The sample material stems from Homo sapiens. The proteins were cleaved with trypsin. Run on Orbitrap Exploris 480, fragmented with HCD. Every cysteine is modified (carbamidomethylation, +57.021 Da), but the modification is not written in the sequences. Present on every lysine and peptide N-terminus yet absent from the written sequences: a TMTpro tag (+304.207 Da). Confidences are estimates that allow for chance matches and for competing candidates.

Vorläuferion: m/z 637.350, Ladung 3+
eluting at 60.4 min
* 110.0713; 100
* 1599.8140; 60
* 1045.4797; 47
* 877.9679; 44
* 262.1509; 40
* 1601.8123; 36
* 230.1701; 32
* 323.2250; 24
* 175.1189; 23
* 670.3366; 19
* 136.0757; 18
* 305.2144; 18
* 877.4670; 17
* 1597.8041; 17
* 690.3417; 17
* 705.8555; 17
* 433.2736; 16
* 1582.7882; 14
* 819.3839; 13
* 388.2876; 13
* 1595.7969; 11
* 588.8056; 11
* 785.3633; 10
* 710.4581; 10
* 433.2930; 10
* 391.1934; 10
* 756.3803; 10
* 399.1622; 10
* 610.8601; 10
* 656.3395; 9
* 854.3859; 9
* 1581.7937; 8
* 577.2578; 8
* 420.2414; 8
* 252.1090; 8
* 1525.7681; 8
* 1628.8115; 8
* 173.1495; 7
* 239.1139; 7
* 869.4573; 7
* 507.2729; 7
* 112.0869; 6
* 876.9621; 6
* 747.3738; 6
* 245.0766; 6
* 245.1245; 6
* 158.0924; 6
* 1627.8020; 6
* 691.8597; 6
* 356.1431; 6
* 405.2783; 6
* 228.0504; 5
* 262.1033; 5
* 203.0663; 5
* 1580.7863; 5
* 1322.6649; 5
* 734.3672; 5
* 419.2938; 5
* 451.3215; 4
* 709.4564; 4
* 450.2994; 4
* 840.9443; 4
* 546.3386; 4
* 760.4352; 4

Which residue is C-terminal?
It is arginine (R).

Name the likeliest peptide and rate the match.
QKPEEIGEESR
Match confidence: 90%

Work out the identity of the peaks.
175.1189: y1 | 262.1509: y2 | 391.1934: y3 | 577.2578: y5 | 690.3417: y6 | 819.3839: y7 | 1045.4797: y9 | 433.2736: b1 | 433.2930: b2++ | 546.3386: b4++ | 610.8601: b5++ | 760.4352: b8++ | 158.0924: y1-NH3 | 245.1245: y2-NH3 | 252.1090: y4-NH3++ | 405.2783: a1 | 356.1431: int PEE | 112.0869: imm. R-NH3 | 305.2144: whole tag